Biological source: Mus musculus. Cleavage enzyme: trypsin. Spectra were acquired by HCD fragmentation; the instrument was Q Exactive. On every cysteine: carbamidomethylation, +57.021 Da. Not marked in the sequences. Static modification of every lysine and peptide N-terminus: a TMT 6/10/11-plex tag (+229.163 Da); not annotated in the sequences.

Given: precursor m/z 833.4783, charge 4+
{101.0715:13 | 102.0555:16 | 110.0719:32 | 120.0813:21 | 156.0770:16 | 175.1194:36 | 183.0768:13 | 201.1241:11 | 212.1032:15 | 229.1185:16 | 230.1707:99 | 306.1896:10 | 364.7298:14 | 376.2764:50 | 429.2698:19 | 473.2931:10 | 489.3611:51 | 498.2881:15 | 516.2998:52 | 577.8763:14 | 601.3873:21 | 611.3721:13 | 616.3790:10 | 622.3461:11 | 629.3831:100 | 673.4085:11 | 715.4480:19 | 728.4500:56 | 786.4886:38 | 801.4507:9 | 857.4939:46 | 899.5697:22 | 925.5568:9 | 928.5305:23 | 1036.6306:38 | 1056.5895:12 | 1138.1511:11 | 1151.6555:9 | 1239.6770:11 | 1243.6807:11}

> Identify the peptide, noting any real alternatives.
AQSLVEAQPNVDKLVEDHLAVQSLIR [secure]

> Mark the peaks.
629.3831 (b4), 230.1707 (intact tag), 728.4500 (b5), 516.2998 (b3), 857.4939 (b6), 786.4886 (y7), 1036.6306 (y9), 175.1194 (y1), 110.0719 (immonium H), 928.5305 (b7), 899.5697 (y8), 601.3873 (a4), 715.4480 (y6), 429.2698 (b2), 102.0555 (immonium E), 229.1185 (VE internal), 212.1032 (PN internal), 498.2881 (y13+++), 101.0715 (immonium Q), 611.3721 (b4-H2O), 1056.5895 (b8), 201.1241 (SL internal), 1138.1511 (y18++), 616.3790 (y5), 473.2931 (DK internal), 1151.6555 (y10), 925.5568 (y14++)

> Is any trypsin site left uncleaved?
The number of missed sites is 1: after K13.